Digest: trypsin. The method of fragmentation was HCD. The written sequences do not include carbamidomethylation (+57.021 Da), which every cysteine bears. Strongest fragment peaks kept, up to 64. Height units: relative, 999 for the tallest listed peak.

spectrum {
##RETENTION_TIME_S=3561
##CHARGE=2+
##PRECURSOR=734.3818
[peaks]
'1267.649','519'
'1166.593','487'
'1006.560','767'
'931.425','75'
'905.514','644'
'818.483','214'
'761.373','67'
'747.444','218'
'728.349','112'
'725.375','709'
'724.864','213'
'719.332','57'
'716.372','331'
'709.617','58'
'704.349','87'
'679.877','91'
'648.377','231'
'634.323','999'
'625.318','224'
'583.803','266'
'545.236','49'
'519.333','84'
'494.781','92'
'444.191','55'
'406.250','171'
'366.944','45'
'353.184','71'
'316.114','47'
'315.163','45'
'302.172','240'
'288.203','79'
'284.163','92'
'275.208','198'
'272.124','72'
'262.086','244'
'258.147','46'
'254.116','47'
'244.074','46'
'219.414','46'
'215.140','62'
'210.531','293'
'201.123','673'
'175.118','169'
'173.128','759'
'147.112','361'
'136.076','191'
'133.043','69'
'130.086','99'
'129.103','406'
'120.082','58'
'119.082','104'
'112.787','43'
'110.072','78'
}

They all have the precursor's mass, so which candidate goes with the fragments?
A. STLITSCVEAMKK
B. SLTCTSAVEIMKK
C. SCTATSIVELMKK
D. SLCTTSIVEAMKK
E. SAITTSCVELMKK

Answer B: SLTCTSAVEIMKK. How many b and y ions does each candidate match? 6 for A, 15 for B, 6 for C, 9 for D and 6 for E.

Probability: 0.99
Ions assigned: 634.323 is y11++ | 1006.560 is y9 | 173.128 is a2 | 725.375 is p-H2O++ | 201.123 is b2 | 905.514 is y8 | 1267.649 is y11 | 1166.593 is y10 | 129.103 is y1-H2O | 147.112 is y1 | 583.803 is y10++ | 262.086 is int TC | 302.172 is b3 | 648.377 is y5 | 625.318 is y11-H2O++ | 747.444 is y6 | 818.483 is y7 | 275.208 is y2 | 406.250 is y3 | 130.086 is y1-NH3 | 494.781 is y9-H2O++ | 284.163 is b3-H2O | 519.333 is y4 | 931.425 is b9-H2O | 133.043 is imm C(cam) | 215.140 is int LT | 444.191 is b4-H2O | 545.236 is b5-H2O | 258.147 is int SAV | 244.074 is int TC-H2O